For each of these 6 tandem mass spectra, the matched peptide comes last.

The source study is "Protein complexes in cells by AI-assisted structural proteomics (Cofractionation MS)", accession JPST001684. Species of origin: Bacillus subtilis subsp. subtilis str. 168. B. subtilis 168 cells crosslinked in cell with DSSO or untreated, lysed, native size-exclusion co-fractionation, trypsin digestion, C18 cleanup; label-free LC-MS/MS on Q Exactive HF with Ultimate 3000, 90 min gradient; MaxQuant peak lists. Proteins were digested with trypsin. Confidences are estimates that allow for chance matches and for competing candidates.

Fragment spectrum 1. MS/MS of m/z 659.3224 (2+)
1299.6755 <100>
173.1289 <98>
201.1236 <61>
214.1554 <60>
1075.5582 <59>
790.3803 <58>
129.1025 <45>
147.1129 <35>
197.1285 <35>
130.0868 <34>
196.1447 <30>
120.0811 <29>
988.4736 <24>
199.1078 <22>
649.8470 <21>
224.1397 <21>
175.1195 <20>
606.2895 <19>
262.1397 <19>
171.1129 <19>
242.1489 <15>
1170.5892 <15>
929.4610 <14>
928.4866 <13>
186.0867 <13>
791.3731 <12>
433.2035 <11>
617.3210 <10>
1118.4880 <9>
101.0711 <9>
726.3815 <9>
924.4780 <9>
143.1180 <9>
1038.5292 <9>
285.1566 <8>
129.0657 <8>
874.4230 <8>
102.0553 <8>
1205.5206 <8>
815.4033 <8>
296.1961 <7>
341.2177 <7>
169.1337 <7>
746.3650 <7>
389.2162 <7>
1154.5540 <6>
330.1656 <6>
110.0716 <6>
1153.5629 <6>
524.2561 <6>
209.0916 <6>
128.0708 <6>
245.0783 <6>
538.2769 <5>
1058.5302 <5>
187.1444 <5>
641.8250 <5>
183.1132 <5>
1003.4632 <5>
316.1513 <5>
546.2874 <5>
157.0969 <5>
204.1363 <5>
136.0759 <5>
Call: SIEPTPSPNTM(ox)K
P(correct): 90%
Peak annotations: E immonium at 102.0553, y1-H2O at 129.1025, y1-NH3 at 130.0868, y1 at 147.1129, a2 at 173.1289, b2-H2O at 183.1132, b2 at 201.1236, b3 at 330.1656, y5 at 606.2895, y7-CH4SO at 726.3815, y7 at 790.3803, y9-CH4SO at 924.4780, y9 at 988.4736

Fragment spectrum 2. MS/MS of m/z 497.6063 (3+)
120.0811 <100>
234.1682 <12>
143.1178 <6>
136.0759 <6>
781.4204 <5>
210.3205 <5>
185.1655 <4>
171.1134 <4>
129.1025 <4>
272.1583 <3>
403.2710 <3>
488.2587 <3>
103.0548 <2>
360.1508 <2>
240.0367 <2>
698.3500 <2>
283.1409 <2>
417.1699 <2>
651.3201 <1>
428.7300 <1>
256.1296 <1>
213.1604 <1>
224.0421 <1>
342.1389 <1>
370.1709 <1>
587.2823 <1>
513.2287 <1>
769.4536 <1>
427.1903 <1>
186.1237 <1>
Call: RVIELSAAYANQR
P(correct): 90%
Peak annotations: b2-NH3++ at 120.0811, Y immonium at 136.0759, int(VI-CO) at 185.1655, int(VI) at 213.1604, int(LSA) at 272.1583, y4 at 488.2587, y5 at 651.3201, b7 at 769.4536

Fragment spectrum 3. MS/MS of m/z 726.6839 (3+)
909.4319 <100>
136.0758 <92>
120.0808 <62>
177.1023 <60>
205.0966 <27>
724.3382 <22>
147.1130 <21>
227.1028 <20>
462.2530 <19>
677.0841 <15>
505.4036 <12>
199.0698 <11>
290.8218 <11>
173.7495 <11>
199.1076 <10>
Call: GFTPEISFNYLGQFDSEVK
P(correct): 90%
Peak annotations: F immonium at 120.0808, Y immonium at 136.0758, y1 at 147.1130, a2 at 177.1023, int(TP) at 199.1076, b2 at 205.0966, int(PE) at 227.1028, y4 at 462.2530, y6 at 724.3382, y8 at 909.4319

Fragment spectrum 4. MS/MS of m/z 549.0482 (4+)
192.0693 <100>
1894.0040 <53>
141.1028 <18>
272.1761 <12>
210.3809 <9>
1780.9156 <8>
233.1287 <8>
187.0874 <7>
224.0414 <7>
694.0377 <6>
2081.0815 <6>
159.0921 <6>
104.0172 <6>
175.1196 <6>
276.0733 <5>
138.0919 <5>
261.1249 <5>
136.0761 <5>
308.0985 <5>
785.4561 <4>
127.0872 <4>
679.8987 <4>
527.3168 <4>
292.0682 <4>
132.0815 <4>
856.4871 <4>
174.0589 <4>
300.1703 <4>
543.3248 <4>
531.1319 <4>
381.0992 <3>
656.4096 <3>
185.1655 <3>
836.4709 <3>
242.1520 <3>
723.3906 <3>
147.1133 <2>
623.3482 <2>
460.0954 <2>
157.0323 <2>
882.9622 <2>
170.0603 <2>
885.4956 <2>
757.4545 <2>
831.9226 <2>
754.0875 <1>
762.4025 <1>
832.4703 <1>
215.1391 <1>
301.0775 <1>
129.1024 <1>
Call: LWITRINAAARMNGLSYSR
P(correct): 90%
Peak annotations: Y immonium at 136.0761, W immonium at 159.0921, y1 at 175.1196, a2 at 272.1761, b2 at 300.1703, y18+++ at 694.0377, y14++ at 762.4025, y15-NH3++ at 831.9226, b15-H2O++ at 832.4703, y16 at 1780.9156, y17 at 1894.0040

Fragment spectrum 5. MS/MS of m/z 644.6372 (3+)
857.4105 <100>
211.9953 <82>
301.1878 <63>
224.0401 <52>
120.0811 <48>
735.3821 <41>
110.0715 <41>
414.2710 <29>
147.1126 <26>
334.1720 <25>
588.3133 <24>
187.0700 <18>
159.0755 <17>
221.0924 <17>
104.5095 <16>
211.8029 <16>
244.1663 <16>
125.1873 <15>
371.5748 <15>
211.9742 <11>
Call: DALHVQM[+15.9949]ADEAFC[+71.0371]IGPK
P(correct): 90%
Peak annotations: H immonium at 110.0715, F immonium at 120.0811, y1 at 147.1126, a2 at 159.0755, b2 at 187.0700, y2 at 244.1663, y3 at 301.1878, y4 at 414.2710, y5 at 588.3133, y6 at 735.3821

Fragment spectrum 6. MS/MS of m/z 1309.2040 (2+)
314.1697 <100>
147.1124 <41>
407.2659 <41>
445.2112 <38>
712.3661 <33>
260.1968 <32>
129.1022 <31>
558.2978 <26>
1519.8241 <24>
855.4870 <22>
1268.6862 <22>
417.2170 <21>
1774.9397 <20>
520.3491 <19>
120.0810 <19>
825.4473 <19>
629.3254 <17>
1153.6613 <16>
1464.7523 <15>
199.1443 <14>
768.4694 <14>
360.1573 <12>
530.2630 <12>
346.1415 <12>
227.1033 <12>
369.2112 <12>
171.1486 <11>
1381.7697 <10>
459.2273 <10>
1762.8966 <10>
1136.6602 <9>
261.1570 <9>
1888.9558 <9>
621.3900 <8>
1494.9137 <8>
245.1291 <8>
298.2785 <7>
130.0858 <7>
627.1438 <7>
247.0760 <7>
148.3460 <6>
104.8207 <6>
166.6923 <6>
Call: VVDMIATIQQHIDQGISFTLFLK
P(correct): 99%
Peak annotations: F immonium at 120.0810, y1-H2O at 129.1022, y1-NH3 at 130.0858, y1 at 147.1124, a2 at 171.1486, b2 at 199.1443, int(MI) at 245.1291, int(DM) at 247.0760, y2 at 260.1968, int(LF) at 261.1570, b3 at 314.1697, int(VDM) at 346.1415, int(DMI) at 360.1573, y3 at 407.2659, a4 at 417.2170, b4 at 445.2112, int(VDMI) at 459.2273, y4 at 520.3491, b5 at 558.2978, y5 at 621.3900, b6 at 629.3254, b7-H2O at 712.3661, y6 at 768.4694, b8-H2O at 825.4473, y7 at 855.4870, y10 at 1153.6613, y11 at 1268.6862, y12 at 1381.7697, b13 at 1464.7523, b16 at 1762.8966, y15 at 1774.9397